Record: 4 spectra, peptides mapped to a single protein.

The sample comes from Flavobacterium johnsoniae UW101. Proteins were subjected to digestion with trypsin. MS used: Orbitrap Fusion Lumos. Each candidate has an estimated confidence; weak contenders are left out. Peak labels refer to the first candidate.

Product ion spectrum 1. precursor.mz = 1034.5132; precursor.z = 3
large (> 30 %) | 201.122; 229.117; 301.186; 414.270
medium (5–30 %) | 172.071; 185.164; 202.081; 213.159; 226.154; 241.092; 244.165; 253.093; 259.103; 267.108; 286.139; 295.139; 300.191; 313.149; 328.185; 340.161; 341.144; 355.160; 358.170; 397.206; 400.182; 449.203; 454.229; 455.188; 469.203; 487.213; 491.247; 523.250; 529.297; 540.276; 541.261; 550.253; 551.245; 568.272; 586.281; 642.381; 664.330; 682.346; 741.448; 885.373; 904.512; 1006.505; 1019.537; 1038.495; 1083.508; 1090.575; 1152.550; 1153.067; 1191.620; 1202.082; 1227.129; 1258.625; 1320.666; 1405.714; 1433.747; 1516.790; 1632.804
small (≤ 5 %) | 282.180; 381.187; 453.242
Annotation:
mz,ion
244.165,y2+
301.186,y3+
414.270,y4+
529.297,y5+
642.381,y6+
741.448,y7+
904.512,y8+
1019.537,y9+
1090.575,y10+
1191.620,y11+
1320.666,y12+
1433.747,y13+
1038.495,y18++
1152.550,y20++
1202.082,y21++
1258.625,y22++
229.117,b2+
286.139,b3+
400.182,b4+
487.213,b5+
586.281,b6+
226.154,y2-H2O+
1516.790,y14-CH4SO+
1006.505,y18-CH4SO++
469.203,b5-H2O+
568.272,b6-H2O+
201.122,a2+
172.071,GN internal
185.164,VI-CO internal
202.081,NS internal
213.159,VI internal
241.092,GNS-H2O internal
253.093,HD internal
259.103,GNS internal
267.108,EH internal
282.180,SVI-H2O internal
300.191,SVI internal
328.185,VVE internal
358.170,GNSV internal
381.187,HDK internal
449.203,ADYV internal
491.247,DYVI internal
ID: DIGNSVIVVEHDKDM(+15.99)IETADYVIDIGPK - 99%

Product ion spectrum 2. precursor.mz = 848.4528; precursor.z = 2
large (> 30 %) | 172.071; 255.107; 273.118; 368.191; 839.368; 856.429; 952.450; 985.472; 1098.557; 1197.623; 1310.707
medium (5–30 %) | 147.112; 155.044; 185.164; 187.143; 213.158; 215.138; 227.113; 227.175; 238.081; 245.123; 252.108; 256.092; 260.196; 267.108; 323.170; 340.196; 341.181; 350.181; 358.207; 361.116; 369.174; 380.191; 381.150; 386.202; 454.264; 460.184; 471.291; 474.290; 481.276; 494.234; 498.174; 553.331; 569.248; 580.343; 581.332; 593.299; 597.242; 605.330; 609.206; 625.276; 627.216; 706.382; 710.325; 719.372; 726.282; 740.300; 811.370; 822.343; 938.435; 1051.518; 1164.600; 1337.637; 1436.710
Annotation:
mz,ion
147.112,y1+
260.196,y2+
474.290,y4+
605.330,y5+
719.372,y6+
856.429,y7+
985.472,y8+
1098.557,y9+
1197.623,y10+
1310.707,y11+
172.071,b2+
273.118,b3+
386.202,b4+
1337.637,b12+
1436.710,b13+
155.044,b2-NH3+
255.107,b3-H2O+
256.092,b3-NH3+
368.191,b4-H2O+
369.174,b4-NH3+
481.276,b5-H2O+
580.343,b6-H2O+
581.332,b6-NH3+
245.123,a3+
358.207,a4+
185.164,LV-CO internal
187.143,TI-CO internal
213.158,LV internal
215.138,TI internal
227.175,IL internal
252.108,HN internal
267.108,EH internal
361.116,NMD internal
380.191,IEH internal
381.150,EHN internal
460.184,NMDV internal
494.234,IEHN internal
498.174,HNMD internal
ID: GNTILVIEHNMDVIK - 99%

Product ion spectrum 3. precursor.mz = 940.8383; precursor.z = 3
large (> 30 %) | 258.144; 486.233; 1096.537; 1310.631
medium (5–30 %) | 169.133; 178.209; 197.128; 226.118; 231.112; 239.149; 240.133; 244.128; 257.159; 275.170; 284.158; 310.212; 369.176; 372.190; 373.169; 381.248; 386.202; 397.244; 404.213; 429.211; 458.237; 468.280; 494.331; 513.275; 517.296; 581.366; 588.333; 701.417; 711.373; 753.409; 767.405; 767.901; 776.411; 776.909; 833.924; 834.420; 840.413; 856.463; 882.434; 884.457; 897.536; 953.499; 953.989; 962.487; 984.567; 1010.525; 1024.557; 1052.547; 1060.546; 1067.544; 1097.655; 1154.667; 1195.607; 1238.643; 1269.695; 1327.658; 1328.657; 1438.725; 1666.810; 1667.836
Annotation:
mz,ion
275.170,y2+
404.213,y3+
517.296,y4+
588.333,y5+
701.417,y6+
897.536,y8+
984.567,y9+
1097.655,y10+
1154.667,y11+
1269.695,y12+
372.190,b3+
429.211,b4+
486.233,b5+
884.457,b8+
1096.537,b10+
1195.607,b11+
1310.631,b12+
1438.725,b13+
776.411,b14++
833.924,b15++
962.487,b18++
1060.546,b20++
257.159,y2-H2O+
258.144,y2-NH3+
386.202,y3-H2O+
767.405,b14-H2O++
767.901,b14-NH3++
231.112,a2+
458.237,a5+
856.463,a8+
169.133,PV-CO internal
197.128,PV internal
244.128,DK internal
284.158,SPV internal
310.212,PVI internal
373.169,DGLS internal
381.248,PVIA internal
397.244,LSPV internal
494.331,PVIAI internal
776.909,b14++ isotope
834.420,b15++ isotope
ID: (-17.03)-QFLGGLERPDVDKIDGLSPVIAIEQK - 99%

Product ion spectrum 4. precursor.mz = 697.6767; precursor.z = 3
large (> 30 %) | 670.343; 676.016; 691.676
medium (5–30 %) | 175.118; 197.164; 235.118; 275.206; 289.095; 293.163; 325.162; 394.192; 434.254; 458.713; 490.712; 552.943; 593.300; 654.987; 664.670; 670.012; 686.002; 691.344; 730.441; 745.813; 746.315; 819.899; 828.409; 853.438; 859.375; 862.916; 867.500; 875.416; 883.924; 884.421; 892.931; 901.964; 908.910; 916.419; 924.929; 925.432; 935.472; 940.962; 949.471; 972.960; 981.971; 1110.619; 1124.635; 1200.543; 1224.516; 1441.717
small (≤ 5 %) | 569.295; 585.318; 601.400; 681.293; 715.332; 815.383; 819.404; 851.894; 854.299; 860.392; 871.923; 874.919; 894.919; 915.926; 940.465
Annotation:
mz,ion
275.206,y2+
601.400,y5+
730.441,y6+
867.500,y7+
434.254,y7++
1124.635,y10+
853.438,y15++
901.964,y16++
981.971,y17++
654.987,y17+++
289.095,b3+
854.299,b8+
1224.516,b12+
681.293,b13++
745.813,b14++
859.375,b16++
908.910,b17++
972.960,b18++
691.676,precursor-H2O+++
746.315,b14++ isotope
ID: GAC(+57.02)PHC(+57.02)NGLGTVHEINVKK - 99%

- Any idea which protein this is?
  UvrABC system protein A (Fjoh_4509, A5FBB4).

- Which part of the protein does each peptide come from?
  QFLGGLERPDVDKIDGLSPVIAIEQK (67-92), GACPHCNGLGTVHEINVKK (279-297), DIGNSVIVVEHDKDMIETADYVIDIGPK (541-568), GNTILVIEHNMDVIK (884-898).

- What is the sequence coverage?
  88 of its 943 residues (9%).